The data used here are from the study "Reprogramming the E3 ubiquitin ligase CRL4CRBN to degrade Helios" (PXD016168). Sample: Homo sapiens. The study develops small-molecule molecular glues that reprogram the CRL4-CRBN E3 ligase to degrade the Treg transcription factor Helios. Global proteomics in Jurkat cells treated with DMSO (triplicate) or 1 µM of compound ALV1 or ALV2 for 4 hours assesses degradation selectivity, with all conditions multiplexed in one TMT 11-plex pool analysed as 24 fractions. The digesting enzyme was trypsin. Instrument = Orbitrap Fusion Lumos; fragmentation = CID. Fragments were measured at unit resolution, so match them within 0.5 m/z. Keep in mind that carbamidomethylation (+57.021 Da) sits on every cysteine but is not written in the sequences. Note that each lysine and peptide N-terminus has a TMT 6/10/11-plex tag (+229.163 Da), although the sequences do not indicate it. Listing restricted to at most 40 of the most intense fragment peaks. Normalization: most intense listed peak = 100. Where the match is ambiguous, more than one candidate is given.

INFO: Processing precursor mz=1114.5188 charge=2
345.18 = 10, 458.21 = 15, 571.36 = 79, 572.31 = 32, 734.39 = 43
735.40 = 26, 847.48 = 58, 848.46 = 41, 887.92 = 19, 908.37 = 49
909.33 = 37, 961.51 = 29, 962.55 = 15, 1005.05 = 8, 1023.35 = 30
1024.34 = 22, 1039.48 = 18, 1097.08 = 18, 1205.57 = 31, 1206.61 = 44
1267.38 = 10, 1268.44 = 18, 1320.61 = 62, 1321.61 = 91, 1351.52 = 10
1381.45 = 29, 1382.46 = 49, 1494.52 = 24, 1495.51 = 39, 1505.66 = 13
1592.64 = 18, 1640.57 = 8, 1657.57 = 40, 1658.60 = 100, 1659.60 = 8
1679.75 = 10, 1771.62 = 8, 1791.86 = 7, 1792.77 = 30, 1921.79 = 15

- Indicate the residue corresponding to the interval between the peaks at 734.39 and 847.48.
  Spacing 113.09 -> leucine or isoleucine (L/I), residue mass 113.08.

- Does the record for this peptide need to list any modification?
  No, none to report.

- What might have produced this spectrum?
  DLIYINDEDPSSSIESSD (confidence 0.99)

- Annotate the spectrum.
  571.36 -> b3 | 1320.61 -> b9 | 847.48 -> b5 | 908.37 -> y9 | 734.39 -> b4 | 1657.57 -> y15 | 909.33 -> y9 13C | 572.31 -> b3 13C | 1205.57 -> b8 | 1023.35 -> y10 | 961.51 -> b6 | 1381.45 -> y13 | 735.40 -> b4 13C | 1494.52 -> y14 | 1024.34 -> y10 13C | 962.55 -> b6 13C | 458.21 -> b2 | 1267.38 -> y12 | 345.18 -> b1 | 1640.57 -> y15-NH3 | 1791.86 -> b14

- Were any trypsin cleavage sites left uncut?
  There are none.

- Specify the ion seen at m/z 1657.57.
  The peak at m/z 1657.57 comes from y15, that is, the last 15 residues (YINDEDPSSSIESSD), charge 1+.